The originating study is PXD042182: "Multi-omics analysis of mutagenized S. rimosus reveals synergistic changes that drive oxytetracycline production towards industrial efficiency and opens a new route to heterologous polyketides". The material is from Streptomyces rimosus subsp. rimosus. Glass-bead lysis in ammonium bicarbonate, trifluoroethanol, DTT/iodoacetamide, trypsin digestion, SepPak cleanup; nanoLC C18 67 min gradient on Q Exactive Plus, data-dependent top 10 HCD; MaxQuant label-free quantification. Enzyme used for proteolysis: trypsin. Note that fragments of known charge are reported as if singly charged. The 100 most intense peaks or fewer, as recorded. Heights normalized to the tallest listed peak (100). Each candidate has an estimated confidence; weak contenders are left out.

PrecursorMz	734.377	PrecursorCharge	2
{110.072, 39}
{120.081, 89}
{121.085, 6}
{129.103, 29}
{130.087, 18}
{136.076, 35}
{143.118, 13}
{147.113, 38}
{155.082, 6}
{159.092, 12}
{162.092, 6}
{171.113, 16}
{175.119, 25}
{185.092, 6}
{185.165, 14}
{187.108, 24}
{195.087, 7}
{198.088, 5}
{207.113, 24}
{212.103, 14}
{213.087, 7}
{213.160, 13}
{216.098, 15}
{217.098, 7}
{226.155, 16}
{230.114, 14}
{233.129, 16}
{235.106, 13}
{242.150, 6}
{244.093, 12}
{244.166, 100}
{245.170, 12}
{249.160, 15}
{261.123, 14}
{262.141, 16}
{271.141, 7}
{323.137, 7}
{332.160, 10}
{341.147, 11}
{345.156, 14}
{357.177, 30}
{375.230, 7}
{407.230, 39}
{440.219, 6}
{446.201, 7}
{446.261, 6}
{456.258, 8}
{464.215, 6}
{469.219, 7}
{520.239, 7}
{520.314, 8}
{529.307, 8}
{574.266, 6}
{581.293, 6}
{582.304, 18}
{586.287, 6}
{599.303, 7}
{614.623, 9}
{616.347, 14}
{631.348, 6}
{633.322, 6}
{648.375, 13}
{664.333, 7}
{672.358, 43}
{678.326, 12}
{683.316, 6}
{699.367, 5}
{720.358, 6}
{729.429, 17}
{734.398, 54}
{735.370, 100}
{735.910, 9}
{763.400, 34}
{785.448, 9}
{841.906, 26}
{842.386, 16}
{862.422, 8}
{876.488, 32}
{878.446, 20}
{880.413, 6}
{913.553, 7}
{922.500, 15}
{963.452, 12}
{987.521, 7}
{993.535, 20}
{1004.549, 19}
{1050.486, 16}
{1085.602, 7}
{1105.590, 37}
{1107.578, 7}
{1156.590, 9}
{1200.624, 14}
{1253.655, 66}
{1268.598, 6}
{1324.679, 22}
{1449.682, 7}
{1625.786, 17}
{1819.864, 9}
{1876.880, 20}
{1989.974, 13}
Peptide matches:
1. DVPYAHLPEALDK (confidence 0.99)
Chemical formula: C67H102N16O21; Monoisotopic mass: 1466.7405 Da; Intensity explained: 24%; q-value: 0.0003; Protein match: Galactokinase (galK, A0ABY3ZA23); Protein positions: 259-271; Taxon: Streptomyces rimosus
Peak annotations:
  1253.655 y11
  672.358 y6
  110.072 immonium H
  147.113 y1
  136.076 immonium Y
  129.103 y1-18
  187.108 a2
  993.535 y9
  582.304 int(PYAHL)
  130.087 y1-17
  262.141 y2
  922.500 y8
  332.160 int(PYA)
  785.448 y7
  1156.590 y10
  469.219 int(PYAH)
  683.316 b6
  446.261 y4
Another precursor seems to contribute: FSQTQIDQLYPK/2 at m/z 734.38, with b2 235.106, y2 244.166, y3 407.230, b4 464.215, y4 520.314, y5 648.375, y6 763.400, y7 876.488, y8 1004.549, y9 1105.590